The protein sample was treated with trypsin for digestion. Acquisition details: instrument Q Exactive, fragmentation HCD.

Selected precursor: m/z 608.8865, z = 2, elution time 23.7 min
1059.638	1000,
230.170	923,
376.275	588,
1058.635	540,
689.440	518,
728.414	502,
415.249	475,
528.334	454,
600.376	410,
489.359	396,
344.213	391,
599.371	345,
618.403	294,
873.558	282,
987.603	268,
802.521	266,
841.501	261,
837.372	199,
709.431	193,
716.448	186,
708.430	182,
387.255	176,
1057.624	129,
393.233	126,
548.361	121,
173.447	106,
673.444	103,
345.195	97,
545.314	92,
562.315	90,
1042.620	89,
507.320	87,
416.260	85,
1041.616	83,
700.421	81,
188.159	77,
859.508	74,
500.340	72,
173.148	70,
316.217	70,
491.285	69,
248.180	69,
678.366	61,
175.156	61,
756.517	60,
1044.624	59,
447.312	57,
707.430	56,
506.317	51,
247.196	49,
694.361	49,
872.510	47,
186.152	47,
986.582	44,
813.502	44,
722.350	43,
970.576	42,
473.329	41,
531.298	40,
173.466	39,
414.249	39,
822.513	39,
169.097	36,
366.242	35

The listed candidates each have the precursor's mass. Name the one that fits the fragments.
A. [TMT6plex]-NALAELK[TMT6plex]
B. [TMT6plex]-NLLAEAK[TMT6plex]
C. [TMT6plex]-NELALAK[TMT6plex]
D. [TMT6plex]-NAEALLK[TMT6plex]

Final answer: A, [TMT6plex]-NALAELK[TMT6plex]. A count of matched b and y ions gives 12 for A, 5 for B, 6 for C and 8 for D.

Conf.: 99%
Explained peaks: {"y1": 376.28, "y2": 489.36, "y3": 618.40, "y4": 689.44, "y5": 802.52, "y6": 873.56, "b1": 344.21, "b2": 415.25, "b3": 528.33, "b4": 599.37, "b5": 728.41, "b6": 841.50, "a1": 316.22, "a2": 387.26, "a3": 500.34, "a5": 700.42, "a6": 813.50, "prec-NH3++": 600.38, "cleaved tag": 230.17}